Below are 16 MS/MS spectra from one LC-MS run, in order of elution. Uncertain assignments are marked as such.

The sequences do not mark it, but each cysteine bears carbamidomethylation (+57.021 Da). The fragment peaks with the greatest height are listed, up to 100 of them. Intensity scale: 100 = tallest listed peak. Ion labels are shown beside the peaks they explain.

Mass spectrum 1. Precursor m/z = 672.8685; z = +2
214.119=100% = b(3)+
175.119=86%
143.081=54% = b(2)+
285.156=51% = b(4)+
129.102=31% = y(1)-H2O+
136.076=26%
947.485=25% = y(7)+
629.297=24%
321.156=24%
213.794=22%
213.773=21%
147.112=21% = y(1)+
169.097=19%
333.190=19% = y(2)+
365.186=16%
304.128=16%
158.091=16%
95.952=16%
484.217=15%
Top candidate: AAAAIKDNKEWK
How sure: 0.99
Lower-ranked matches: none
Order not shown by the fragments: K6-E10

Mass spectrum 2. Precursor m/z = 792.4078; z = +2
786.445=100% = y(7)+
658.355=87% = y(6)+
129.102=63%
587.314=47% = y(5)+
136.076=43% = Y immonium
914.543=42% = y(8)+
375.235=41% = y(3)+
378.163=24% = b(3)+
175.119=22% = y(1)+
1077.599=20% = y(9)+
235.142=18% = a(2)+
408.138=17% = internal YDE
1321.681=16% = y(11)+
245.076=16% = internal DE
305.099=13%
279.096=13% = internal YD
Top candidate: VYDEYKKAPDVTR
How sure: 0.99
Lower-ranked matches: none
Order not shown by the fragments: V1-Y2, P9-D10, V11-T12

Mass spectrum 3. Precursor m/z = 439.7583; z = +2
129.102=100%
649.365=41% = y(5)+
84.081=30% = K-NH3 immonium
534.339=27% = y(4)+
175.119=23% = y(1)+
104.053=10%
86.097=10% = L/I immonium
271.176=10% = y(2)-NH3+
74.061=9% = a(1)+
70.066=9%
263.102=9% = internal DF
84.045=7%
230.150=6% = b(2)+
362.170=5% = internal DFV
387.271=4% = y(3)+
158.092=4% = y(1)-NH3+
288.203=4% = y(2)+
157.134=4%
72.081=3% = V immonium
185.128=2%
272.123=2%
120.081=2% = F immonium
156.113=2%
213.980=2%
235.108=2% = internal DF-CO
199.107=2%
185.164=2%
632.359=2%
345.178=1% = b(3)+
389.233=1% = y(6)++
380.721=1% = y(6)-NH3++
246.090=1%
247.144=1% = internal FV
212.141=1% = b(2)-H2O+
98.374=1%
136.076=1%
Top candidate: TKDFVIR
How sure: 0.99
Lower-ranked matches: none
Order not shown by the fragments: none

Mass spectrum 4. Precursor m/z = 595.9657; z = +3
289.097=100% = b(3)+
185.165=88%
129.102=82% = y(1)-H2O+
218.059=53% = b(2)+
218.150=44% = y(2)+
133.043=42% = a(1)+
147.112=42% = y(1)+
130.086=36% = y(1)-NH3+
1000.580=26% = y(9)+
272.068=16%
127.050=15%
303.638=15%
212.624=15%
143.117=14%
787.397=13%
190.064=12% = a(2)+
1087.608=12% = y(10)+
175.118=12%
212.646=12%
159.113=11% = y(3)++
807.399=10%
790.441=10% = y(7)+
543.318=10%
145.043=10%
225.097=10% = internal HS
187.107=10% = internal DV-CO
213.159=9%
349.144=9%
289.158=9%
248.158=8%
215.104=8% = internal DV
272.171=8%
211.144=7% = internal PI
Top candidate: CGAMAAHSPIMKDVVAK
How sure: 0.99
Lower-ranked matches: none
Order not shown by the fragments: C1-G2, M4-H7, P9-I10, M11-V14

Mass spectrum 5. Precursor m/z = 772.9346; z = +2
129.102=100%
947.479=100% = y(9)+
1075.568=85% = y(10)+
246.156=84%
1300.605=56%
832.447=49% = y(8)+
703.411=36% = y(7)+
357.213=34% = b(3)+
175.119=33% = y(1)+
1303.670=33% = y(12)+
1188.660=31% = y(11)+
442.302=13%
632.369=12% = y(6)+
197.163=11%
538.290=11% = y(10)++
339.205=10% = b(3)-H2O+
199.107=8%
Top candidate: KLDIKDEATATAIR
How sure: 0.99
Lower-ranked matches: none
From protein: DNA topoisomerase 1 (topA, A0A1I7N176)
Order not shown by the fragments: K1-L2, T9-I13

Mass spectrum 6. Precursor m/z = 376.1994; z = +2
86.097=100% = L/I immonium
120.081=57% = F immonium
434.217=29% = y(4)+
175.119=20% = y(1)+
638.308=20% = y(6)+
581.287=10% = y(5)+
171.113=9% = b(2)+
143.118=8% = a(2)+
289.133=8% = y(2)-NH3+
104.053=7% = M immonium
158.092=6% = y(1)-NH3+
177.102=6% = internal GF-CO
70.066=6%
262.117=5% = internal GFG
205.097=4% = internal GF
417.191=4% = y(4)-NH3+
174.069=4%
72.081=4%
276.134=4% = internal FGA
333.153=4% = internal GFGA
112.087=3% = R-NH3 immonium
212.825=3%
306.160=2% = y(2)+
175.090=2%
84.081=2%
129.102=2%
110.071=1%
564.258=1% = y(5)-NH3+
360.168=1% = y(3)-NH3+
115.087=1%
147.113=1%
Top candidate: LGFGAMR
How sure: 0.99
Lower-ranked matches: none
Order not shown by the fragments: G4-A5

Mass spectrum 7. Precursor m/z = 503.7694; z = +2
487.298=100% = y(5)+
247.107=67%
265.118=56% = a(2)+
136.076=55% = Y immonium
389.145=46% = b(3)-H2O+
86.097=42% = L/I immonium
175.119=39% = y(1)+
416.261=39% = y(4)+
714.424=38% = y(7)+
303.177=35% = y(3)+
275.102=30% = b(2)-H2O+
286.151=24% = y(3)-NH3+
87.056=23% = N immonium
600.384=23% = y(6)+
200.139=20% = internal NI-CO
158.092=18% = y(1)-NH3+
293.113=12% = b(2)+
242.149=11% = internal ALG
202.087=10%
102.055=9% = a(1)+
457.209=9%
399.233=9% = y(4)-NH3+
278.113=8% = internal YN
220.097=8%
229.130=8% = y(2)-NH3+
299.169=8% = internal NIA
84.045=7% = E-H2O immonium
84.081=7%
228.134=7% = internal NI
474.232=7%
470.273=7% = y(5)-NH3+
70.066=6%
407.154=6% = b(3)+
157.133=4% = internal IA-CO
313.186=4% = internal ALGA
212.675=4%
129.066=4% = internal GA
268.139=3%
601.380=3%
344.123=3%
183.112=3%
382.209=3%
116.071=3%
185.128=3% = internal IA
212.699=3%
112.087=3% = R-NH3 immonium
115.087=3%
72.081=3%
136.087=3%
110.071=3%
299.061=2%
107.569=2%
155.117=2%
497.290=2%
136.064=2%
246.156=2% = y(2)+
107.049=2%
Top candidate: EYNIALGAR
How sure: 0.99
Lower-ranked matches: none
Order not shown by the fragments: E1-Y2

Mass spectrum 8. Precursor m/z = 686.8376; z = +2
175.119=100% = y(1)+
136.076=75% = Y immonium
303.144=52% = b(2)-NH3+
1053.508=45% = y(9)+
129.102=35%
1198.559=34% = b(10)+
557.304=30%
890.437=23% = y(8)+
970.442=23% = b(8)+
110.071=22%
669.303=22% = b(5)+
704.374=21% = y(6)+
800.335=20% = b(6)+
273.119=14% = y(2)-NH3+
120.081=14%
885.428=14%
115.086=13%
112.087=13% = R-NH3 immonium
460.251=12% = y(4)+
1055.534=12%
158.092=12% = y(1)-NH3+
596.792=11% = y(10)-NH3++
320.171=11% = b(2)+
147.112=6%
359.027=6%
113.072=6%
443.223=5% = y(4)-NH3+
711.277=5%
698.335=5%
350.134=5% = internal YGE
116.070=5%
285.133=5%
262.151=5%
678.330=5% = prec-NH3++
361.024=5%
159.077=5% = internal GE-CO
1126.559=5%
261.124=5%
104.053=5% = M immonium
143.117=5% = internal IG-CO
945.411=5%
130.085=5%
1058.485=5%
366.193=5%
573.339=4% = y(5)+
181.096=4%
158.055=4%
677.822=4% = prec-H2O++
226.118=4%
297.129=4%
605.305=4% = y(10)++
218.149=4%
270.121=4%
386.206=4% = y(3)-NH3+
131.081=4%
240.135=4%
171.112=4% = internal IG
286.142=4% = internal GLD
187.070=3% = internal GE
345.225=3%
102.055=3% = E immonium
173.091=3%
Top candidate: YRYGEMIGLDR
How sure: 0.99
Lower-ranked matches: none
Order not shown by the fragments: G4-E5, L9-D10

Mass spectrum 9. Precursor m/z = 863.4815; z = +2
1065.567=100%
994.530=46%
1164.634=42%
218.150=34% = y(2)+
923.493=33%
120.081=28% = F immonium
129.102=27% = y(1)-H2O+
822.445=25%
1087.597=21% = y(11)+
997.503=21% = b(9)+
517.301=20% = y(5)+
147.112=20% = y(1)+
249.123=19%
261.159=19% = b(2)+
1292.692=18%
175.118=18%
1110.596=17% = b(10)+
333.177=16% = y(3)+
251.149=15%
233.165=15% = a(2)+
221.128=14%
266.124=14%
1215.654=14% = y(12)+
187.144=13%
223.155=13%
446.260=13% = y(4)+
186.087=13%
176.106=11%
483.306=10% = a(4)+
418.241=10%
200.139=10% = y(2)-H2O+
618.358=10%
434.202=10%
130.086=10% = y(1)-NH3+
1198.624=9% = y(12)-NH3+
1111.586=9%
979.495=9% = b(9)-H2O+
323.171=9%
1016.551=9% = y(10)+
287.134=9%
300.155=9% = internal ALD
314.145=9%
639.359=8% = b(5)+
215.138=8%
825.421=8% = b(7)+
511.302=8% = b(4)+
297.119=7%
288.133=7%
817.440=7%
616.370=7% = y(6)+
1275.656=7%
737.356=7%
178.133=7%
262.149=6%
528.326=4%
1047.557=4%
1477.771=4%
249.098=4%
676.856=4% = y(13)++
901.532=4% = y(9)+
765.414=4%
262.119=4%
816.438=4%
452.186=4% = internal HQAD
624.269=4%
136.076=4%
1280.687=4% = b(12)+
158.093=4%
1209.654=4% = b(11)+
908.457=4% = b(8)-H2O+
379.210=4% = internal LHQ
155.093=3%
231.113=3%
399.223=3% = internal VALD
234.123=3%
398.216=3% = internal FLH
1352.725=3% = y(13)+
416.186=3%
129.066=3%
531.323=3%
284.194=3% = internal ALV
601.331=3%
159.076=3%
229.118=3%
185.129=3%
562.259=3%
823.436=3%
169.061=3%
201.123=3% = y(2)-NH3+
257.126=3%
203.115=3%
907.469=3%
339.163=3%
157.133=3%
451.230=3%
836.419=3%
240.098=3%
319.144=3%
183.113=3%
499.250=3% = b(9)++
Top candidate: IFLHQADTALVALDAK
How sure: 0.99
Lower-ranked matches: none
From protein: PQQ-dependent dehydrogenase, methanol/ethanol family (SAMN04488557_3747, A0A1I7NV91)
Order not shown by the fragments: I1-F2, T8-A9

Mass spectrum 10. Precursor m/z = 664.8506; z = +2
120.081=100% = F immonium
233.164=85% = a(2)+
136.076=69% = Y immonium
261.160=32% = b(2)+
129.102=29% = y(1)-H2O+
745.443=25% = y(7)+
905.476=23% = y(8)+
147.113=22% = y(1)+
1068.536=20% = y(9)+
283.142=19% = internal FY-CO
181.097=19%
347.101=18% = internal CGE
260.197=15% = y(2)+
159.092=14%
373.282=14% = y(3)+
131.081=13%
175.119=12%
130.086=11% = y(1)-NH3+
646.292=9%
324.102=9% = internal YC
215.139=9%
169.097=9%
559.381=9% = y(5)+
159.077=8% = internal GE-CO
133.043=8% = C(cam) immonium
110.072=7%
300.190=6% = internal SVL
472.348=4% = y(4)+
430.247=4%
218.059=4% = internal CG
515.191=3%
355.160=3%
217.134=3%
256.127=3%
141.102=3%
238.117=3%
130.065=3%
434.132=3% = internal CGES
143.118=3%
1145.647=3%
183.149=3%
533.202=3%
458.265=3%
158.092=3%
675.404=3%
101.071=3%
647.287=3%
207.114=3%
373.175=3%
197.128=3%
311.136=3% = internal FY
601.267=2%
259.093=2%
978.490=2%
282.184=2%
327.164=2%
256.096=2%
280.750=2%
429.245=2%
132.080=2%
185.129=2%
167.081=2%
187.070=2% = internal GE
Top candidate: IFYCGESVLLK
How sure: 0.99
Lower-ranked matches: none
Order not shown by the fragments: I1-F2, G5-E6

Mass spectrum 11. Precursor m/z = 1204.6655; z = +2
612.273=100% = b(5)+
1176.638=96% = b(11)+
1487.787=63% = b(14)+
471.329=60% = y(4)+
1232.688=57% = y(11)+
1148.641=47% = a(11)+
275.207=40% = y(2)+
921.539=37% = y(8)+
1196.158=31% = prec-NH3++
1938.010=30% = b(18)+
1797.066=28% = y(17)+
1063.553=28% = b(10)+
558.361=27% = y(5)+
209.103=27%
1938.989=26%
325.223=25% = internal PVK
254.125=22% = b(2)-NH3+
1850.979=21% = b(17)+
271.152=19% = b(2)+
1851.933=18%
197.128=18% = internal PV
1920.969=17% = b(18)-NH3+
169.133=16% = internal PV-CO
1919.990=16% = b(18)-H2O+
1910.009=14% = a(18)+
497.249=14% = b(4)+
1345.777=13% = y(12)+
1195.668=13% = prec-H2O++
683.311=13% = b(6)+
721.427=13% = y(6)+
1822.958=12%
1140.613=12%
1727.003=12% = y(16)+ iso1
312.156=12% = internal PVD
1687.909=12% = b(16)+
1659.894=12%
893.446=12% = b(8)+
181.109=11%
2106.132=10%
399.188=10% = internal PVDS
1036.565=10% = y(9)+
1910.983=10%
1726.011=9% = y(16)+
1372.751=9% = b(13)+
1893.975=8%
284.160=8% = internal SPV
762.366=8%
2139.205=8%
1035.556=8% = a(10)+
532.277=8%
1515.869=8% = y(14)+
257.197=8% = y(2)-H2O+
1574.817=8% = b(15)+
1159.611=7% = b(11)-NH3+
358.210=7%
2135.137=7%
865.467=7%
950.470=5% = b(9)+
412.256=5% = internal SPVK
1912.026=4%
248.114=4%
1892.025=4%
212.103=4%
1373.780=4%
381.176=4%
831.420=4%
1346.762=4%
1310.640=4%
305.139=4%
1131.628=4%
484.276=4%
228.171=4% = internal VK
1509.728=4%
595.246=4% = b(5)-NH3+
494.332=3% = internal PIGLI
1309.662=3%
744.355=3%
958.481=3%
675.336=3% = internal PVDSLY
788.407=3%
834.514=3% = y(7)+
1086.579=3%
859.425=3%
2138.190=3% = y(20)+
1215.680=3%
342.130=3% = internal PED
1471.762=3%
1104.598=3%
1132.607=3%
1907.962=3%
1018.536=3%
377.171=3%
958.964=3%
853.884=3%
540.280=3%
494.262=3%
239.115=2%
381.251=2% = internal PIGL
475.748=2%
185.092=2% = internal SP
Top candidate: NRPEDAPIGLIPVDSLYSPVKK
How sure: 0.99
Lower-ranked matches: none
Order not shown by the fragments: N1-R2, P3-E4, P7-I8, P12-V13, P19-V20

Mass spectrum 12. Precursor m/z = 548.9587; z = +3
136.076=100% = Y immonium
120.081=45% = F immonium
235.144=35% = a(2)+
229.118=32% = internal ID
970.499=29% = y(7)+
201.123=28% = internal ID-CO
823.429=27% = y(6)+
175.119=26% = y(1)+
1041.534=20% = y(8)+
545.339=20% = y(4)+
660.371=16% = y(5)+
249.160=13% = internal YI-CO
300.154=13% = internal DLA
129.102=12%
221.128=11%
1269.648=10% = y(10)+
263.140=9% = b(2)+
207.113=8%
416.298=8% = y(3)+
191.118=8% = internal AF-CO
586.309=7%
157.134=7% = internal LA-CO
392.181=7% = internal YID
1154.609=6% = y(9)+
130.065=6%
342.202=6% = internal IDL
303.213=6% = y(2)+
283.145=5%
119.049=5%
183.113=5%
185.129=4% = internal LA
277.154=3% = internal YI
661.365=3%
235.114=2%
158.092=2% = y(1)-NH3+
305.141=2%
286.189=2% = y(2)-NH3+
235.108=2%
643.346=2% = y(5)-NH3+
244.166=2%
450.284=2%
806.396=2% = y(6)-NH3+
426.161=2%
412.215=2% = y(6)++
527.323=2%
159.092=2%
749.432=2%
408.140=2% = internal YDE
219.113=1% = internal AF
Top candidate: VYIDLAFYDELKR
How sure: 0.99
Lower-ranked matches: none
From protein: Metalloprotease (SAMN04488557_3718, A0A1I7NV51)
Order not shown by the fragments: V1-Y2

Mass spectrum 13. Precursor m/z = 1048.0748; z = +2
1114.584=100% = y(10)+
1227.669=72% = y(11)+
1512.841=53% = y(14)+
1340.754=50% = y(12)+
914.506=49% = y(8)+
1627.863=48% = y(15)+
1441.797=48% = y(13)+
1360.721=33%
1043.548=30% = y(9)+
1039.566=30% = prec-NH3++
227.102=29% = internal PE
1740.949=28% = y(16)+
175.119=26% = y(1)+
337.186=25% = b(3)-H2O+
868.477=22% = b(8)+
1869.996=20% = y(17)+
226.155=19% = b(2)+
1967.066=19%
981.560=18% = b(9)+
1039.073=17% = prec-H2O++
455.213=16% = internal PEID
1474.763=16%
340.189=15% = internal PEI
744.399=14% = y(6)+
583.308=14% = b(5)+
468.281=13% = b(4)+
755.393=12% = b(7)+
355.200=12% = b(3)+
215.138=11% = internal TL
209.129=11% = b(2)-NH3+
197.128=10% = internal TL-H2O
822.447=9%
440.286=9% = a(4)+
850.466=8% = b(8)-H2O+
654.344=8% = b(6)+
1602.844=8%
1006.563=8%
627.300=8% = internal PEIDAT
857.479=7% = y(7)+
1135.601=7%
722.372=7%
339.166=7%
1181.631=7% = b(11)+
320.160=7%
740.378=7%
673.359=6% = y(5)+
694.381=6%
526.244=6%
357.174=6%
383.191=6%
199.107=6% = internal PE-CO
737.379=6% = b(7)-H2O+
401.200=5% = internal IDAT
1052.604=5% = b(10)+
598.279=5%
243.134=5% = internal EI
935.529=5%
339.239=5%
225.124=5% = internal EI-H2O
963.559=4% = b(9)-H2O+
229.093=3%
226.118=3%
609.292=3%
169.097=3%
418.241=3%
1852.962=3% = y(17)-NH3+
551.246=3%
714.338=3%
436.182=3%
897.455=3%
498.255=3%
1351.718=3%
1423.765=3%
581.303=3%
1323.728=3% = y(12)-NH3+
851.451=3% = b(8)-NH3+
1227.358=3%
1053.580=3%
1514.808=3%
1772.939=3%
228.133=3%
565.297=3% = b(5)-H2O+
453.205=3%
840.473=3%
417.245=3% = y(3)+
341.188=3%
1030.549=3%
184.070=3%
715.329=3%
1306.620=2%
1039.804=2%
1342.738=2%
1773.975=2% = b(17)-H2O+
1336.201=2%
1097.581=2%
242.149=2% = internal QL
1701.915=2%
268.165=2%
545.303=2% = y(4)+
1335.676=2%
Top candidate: KPEIDATLIAEGIAQQLER
How sure: 0.99
Lower-ranked matches: none
Order not shown by the fragments: K1-P2, L17-E18

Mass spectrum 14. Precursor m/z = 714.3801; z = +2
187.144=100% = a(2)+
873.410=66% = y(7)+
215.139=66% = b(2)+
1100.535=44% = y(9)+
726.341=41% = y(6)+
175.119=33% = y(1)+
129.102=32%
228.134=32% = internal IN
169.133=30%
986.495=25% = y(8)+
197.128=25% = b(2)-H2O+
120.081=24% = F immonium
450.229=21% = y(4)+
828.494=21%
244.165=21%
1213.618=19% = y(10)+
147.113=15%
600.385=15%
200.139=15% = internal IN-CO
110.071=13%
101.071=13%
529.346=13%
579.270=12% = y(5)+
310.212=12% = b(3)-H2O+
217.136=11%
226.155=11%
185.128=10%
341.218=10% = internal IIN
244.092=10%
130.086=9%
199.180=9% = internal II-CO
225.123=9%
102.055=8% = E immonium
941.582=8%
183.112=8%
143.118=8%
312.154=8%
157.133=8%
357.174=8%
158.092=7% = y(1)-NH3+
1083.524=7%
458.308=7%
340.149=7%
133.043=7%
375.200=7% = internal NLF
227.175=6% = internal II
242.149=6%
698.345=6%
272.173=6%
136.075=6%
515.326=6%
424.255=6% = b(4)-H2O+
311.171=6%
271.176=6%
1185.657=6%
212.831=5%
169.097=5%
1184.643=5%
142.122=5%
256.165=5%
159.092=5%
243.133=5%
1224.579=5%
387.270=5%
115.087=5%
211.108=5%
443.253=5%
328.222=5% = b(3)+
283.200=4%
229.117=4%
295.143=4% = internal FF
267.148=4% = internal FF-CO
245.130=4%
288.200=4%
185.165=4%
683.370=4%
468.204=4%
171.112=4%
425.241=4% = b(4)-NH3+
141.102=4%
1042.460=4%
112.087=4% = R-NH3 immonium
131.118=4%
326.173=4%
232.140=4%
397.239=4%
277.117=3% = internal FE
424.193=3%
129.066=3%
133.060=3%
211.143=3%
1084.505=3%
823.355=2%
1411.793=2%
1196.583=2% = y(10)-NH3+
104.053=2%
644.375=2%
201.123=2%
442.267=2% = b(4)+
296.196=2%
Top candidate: TIINLFFESSTR
How sure: 0.50
Lower-ranked matches: TLINLFFESSTR, probability 0.50
I/L variants: identical fragment masses.

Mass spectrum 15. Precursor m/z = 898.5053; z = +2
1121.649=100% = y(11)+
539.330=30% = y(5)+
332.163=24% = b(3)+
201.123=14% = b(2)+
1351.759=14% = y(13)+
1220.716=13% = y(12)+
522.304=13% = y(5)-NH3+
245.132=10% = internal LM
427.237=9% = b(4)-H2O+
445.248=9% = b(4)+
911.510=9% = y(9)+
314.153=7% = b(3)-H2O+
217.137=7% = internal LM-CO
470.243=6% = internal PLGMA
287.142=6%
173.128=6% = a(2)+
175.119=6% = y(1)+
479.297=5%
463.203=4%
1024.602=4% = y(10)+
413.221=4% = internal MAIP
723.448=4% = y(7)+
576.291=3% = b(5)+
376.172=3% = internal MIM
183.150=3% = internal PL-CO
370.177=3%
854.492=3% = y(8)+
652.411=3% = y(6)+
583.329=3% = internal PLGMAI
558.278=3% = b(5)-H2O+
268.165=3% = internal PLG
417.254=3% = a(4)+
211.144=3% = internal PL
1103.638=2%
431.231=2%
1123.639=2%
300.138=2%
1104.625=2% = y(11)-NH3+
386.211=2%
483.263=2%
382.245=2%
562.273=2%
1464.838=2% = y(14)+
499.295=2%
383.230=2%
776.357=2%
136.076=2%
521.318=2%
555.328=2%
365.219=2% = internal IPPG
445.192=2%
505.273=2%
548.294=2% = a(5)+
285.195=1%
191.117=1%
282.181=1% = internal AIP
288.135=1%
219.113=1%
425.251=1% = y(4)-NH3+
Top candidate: SLMIMVPLGMAIPPGLR
How sure: 0.99
Lower-ranked matches: none
From protein: Invasion associated locus B family protein (HYPDE_30173, N0B2G8)
Order not shown by the fragments: S1-L2, P13-L16

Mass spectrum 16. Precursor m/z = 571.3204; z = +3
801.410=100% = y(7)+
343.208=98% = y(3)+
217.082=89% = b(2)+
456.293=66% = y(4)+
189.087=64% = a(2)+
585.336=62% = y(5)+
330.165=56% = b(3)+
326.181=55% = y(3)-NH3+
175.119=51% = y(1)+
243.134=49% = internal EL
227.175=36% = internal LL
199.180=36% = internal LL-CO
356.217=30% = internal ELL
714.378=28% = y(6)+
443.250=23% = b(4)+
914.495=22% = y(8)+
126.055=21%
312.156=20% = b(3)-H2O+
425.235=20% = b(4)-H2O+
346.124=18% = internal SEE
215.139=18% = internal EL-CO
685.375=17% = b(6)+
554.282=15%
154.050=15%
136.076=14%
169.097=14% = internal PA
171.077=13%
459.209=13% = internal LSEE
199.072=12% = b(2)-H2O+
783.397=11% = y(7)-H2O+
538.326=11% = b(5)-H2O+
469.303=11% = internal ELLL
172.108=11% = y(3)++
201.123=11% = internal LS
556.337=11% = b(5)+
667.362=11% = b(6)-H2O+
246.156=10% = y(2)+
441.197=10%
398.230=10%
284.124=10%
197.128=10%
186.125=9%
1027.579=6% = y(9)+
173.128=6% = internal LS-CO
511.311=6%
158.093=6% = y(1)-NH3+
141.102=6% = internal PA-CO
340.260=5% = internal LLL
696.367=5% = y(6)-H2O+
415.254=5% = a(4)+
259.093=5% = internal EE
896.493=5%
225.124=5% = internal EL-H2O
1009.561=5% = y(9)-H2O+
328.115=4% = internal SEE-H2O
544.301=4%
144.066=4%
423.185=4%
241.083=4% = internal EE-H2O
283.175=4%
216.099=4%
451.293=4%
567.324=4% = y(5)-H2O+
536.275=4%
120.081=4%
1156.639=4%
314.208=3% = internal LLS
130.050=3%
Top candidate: SELLLELLSEEIPAR
How sure: 0.99
Lower-ranked matches: none
Order not shown by the fragments: S1-E2

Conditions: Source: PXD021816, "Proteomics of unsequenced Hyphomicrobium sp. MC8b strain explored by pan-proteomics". Sample from Hyphomicrobium sp. MC8b. Sample details: strain: MC8b; material: cells; medium: mineral minimal medium; time: exponential phase; genome: PRJEB40967. Digestion enzyme: trypsin. The mass spectrometer was Q Exactive HF.